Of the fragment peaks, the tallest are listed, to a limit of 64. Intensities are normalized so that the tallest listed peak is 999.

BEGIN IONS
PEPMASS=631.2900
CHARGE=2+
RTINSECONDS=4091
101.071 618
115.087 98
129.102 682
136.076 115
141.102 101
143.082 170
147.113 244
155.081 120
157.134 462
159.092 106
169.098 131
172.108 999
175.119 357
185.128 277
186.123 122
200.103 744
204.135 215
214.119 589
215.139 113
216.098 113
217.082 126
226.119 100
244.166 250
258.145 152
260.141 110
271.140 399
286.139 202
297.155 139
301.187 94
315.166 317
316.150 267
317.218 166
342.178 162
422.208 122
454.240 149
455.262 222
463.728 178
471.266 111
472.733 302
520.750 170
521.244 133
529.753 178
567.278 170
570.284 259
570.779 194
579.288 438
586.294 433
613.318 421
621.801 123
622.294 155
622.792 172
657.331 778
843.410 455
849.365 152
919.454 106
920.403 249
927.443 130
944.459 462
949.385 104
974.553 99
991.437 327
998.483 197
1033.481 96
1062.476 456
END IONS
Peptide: (+57.02)-AAAAADDM(+15.99)DLPK (65%)
Peaks accounted for: 147.11 is y1, 244.17 is y2, 849.37 is y7, 920.40 is y8, 991.44 is y9, 1062.48 is y10, 200.10 is b2, 271.14 is b3, 342.18 is b4, 129.10 is y1-H2O, 927.44 is y9-CH4SO, 998.48 is y10-CH4SO, 101.07 is a1, 172.11 is a2, 214.12 is int AAA

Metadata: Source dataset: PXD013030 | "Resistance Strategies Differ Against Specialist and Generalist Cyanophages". Sample details: organism: Synechococcus; treatment: cyanophage infection. enzyme=trypsin. The measurements used Q Exactive as the mass spectrometer and HCD for fragmentation.